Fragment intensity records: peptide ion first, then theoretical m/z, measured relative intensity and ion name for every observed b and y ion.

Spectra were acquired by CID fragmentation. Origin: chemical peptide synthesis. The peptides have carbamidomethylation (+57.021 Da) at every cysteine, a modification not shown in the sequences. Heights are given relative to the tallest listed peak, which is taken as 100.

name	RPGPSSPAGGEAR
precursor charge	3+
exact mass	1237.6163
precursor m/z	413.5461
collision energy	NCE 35
MZ INTENSITY Annotation
156.095 1 b3(2+)
175.119 1 y1
188.103 1 y3(2+)
204.621 1 b4(2+)
216.614 1 y4(2+)
245.124 5 y5(2+)
246.156 5 y2
248.137 1 b5(2+)
254.161 23 b2
280.643 1 y6(2+)
291.653 13 b6(2+)
311.183 2 b3
329.169 100 y7(2+)
340.180 10 b7(2+)
372.685 6 y8(2+)
375.698 40 b8(2+)
404.209 14 b9(2+)
408.235 1 b4
432.220 10 y4
489.242 33 y5
493.239 28 y11(2+)
495.267 3 b5
497.241 4 b11(2+)
532.760 1 b12(2+)
560.279 8 y6
582.299 40 b6
657.331 14 y7
744.363 1 y8
750.389 3 b8
807.411 1 b9
831.396 1 y9
864.432 1 b10
END

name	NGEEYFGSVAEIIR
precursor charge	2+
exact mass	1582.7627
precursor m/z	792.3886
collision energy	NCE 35
MZ INTENSITY Annotation
288.203 10 y2
301.114 9 b3
394.237 1 y7(2+)
401.287 17 y3
430.157 10 b4
496.282 1 y9(2+)
530.330 25 y4
577.814 1 y10(2+)
593.220 16 b5
601.367 57 y5
642.335 2 y11(2+)
700.435 18 y6
706.856 5 y12(2+)
735.367 4 y13(2+)
740.289 24 b6
787.467 8 y7
797.310 1 b7
844.489 100 y8
884.342 6 b8
983.411 12 b9
991.557 79 y9
1054.448 8 b10
1154.620 37 y10
1183.490 10 b11
1283.663 22 y11
1296.574 11 b12
1409.658 6 b13
1412.706 1 y12
1469.727 1 y13
END

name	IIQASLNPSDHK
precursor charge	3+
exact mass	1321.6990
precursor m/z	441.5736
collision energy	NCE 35
MZ INTENSITY Annotation
147.113 1 y1
200.103 4 y3(2+)
227.175 22 b2
284.172 3 y2
292.145 5 y5(2+)
349.167 3 y6(2+)
355.234 8 b3
399.199 1 y3
405.709 2 y7(2+)
426.271 3 b4
449.225 2 y8(2+)
484.743 34 y9(2+)
486.231 1 y4
513.303 2 b5
548.773 100 y10(2+)
583.283 10 y5
588.804 1 b11(2+)
605.315 17 y11(2+)
626.387 1 b6
697.326 2 y6
740.430 1 b7
810.410 1 y7
897.442 1 y8
968.480 1 y9
1039.542 1 b10
1096.538 1 y10
END

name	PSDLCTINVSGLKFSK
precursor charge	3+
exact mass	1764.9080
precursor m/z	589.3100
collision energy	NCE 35
MZ INTENSITY Annotation
185.092 6 b2
191.110 1 y3(2+)
234.145 4 y2
255.158 1 y4(2+)
300.119 16 b3
340.211 7 y6(2+)
381.213 14 y3
383.727 13 y7(2+)
413.203 14 b4
433.261 8 y8(2+)
490.282 24 y9(2+)
509.308 18 y4
546.824 16 y10(2+)
573.234 23 b5
597.348 2 y11(2+)
622.392 8 y5
674.281 27 b6
677.363 54 y12(2+)
679.414 35 y6
693.358 7 b13(2+)
766.446 77 y7
787.365 17 b7
791.419 74 y14(2+)
834.935 100 y15(2+)
865.514 17 y8
901.408 24 b8
979.557 25 y9
1000.477 4 b9
1087.509 1 b10
1092.641 2 y10
1144.530 1 b11
1193.689 1 y11
1257.614 1 b12
1353.719 1 y12
END

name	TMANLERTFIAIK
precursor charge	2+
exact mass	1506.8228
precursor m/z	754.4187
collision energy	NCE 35
MZ INTENSITY Annotation
233.095 3 b2
260.197 10 y2
304.133 9 b3
331.234 20 y3
346.721 1 y6(2+)
418.175 5 b4
444.318 5 y4
459.229 4 b8(2+)
489.293 10 y8(2+)
531.260 5 b5
589.305 40 b10(2+)
591.386 10 y5
602.856 22 y10(2+)
624.824 43 b11(2+)
638.375 36 y11(2+)
660.302 41 b6
681.366 10 b12(2+)
692.434 9 y6
703.895 8 y12(2+)
816.403 9 b7
848.535 51 y7
917.451 11 b8
977.578 18 y8
1064.519 24 b9
1090.662 7 y9
1177.603 65 b10
1204.705 11 y10
1248.641 100 b11
1275.742 10 y11
1361.725 70 b12
END

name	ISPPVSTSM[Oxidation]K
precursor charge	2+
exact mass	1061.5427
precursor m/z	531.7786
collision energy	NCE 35
MZ INTENSITY Annotation
201.123 1 b2
294.148 1 y2
298.176 1 b3
334.668 1 y6(2+)
381.180 1 y3
383.194 1 y7(2+)
395.229 1 b4
431.721 100 y8(2+)
475.237 2 y9(2+)
482.228 1 y4
494.297 1 b5
569.260 1 y5
581.329 1 b6
668.328 1 y6
682.377 1 b7
765.381 2 y7
769.409 1 b8
862.434 6 y8
916.444 1 b9
949.466 1 y9
END

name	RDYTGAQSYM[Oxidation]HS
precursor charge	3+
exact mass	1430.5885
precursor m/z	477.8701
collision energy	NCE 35
MZ INTENSITY Annotation
243.109 4 y2
268.627 1 b4(2+)
272.135 1 b2
277.107 6 y4(2+)
297.138 4 b5(2+)
320.623 31 y5(2+)
332.656 64 b6(2+)
384.653 53 y6(2+)
390.144 21 y3
396.685 55 b7(2+)
420.171 9 y7(2+)
435.199 5 b3
440.201 75 b8(2+)
448.682 7 y8(2+)
499.206 3 y9(2+)
521.733 5 b9(2+)
536.246 14 b4
553.208 56 y4
580.737 1 y10(2+)
593.268 55 b5
595.251 10 b10(2+)
638.251 1 y11(2+)
640.240 100 y5
663.780 2 b11(2+)
664.305 70 b6
768.298 16 y6
792.363 13 b7
839.335 1 y7
879.396 3 b8
896.357 1 y8
END

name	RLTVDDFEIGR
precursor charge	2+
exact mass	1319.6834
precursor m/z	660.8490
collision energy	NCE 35
MZ INTENSITY Annotation
232.140 1 y2
270.192 1 b2
293.171 1 b5(2+)
311.171 1 y5(2+)
345.224 27 y3
350.685 1 b6(2+)
371.240 1 b3
424.219 1 b7(2+)
426.198 1 y7(2+)
470.309 5 b4
474.267 2 y4
488.740 2 b8(2+)
526.256 1 y9(2+)
545.282 2 b9(2+)
573.793 1 b10(2+)
582.798 2 y10(2+)
585.336 63 b5
621.336 100 y5
700.362 90 b6
736.362 59 y6
847.431 6 b7
851.389 6 y7
950.458 3 y8
976.473 44 b8
1051.505 7 y9
1089.557 9 b9
1146.579 9 b10
1164.589 11 y10
END

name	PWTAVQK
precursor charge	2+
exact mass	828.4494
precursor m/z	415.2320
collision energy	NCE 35
MZ INTENSITY Annotation
147.113 7 y1
223.142 1 y4(2+)
275.171 4 y2
284.139 46 b2
366.706 2 y6(2+)
374.240 6 y3
385.187 7 b3
445.277 9 y4
456.224 5 b4
546.325 100 y5
555.293 9 b5
683.351 8 b6
732.404 24 y6
END

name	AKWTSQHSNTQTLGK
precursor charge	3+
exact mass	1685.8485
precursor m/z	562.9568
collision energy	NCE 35
MZ INTENSITY Annotation
159.113 1 y3(2+)
200.139 4 b2
204.134 1 y2
244.137 1 b4(2+)
317.218 1 y3
324.190 1 y6(2+)
381.211 1 y7(2+)
386.219 3 b3
418.266 1 y4
420.212 1 b7(2+)
463.728 2 b8(2+)
487.266 1 b4
493.257 2 y9(2+)
520.749 1 b9(2+)
546.325 2 y5
557.286 1 y10(2+)
571.273 1 b10(2+)
574.298 1 b5
600.802 8 y11(2+)
635.302 1 b11(2+)
647.372 2 y6
651.326 18 y12(2+)
685.826 1 b12(2+)
702.357 1 b6
742.368 2 b13(2+)
744.365 100 y13(2+)
761.415 4 y7
770.879 2 b14(2+)
808.413 1 y14(2+)
839.416 1 b7
848.447 5 y8
926.448 1 b8
985.506 2 y9
1113.565 1 y10
1200.597 1 y11
1269.597 1 b11
END

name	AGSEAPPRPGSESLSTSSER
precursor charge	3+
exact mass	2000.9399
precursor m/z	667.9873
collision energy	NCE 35
MZ INTENSITY Annotation
216.098 1 b3
290.140 1 y5(2+)
304.162 1 y2
333.656 1 y6(2+)
345.140 1 b4
383.696 1 b8(2+)
390.198 1 y7(2+)
391.194 1 y3
416.178 9 b5
478.226 2 y4
504.249 1 b11(2+)
513.230 1 b6
541.752 1 y10(2+)
568.770 1 b12(2+)
570.262 1 y11(2+)
579.273 2 y5
610.283 1 b7
612.286 1 b13(2+)
666.305 1 y6
696.839 1 y13(2+)
712.344 3 b15(2+)
745.366 4 y14(2+)
762.868 1 b16(2+)
766.384 1 b8
779.389 1 y7
793.892 100 y15(2+)
806.384 1 b17(2+)
829.411 20 y16(2+)
849.900 1 b18(2+)
866.421 1 y8
893.932 3 y17(2+)
914.421 1 b19(2+)
920.458 1 b10
965.959 1 y19(2+)
995.464 1 y9
1007.490 1 b11
1082.496 1 y10
1136.533 1 b12
1139.517 1 y11
1223.565 1 b13
1236.570 1 y12
1336.649 1 b14
END

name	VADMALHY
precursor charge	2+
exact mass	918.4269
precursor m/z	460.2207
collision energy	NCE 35
MZ INTENSITY Annotation
171.113 27 b2
182.081 5 y1
252.134 1 y4(2+)
286.140 14 b3
319.140 9 y2
369.684 3 b7(2+)
375.168 2 y6(2+)
410.687 1 y7(2+)
417.180 5 b4
432.224 14 y3
488.217 8 b5
503.261 21 y4
601.301 5 b6
634.302 15 y5
738.360 9 b7
749.329 100 y6
820.366 16 y7
END

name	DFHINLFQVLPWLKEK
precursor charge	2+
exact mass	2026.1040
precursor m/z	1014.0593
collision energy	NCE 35
MZ INTENSITY Annotation
400.162 21 b3
404.250 6 y3
508.253 1 b8(2+)
513.246 13 b4
517.334 7 y4
614.330 1 b10(2+)
627.289 13 b5
644.377 1 y10(2+)
662.856 1 b11(2+)
700.919 1 y11(2+)
703.414 4 y5
740.373 27 b6
755.896 2 b12(2+)
757.940 1 y12(2+)
800.466 100 y6
812.438 1 b13(2+)
814.482 3 y13(2+)
876.485 1 b14(2+)
883.012 42 y14(2+)
887.441 20 b7
913.551 33 y7
941.007 20 b15(2+)
956.546 53 y15(2+)
1015.500 4 b8
1114.568 42 b9
1140.678 15 y9
1227.652 74 b10
1287.746 38 y10
1324.705 1 b11
1400.830 14 y11
1510.784 6 b12
1514.873 38 y12
1623.868 9 b13
1627.957 11 y13
1751.963 2 b14
1765.016 1 y14
1881.006 1 b15
END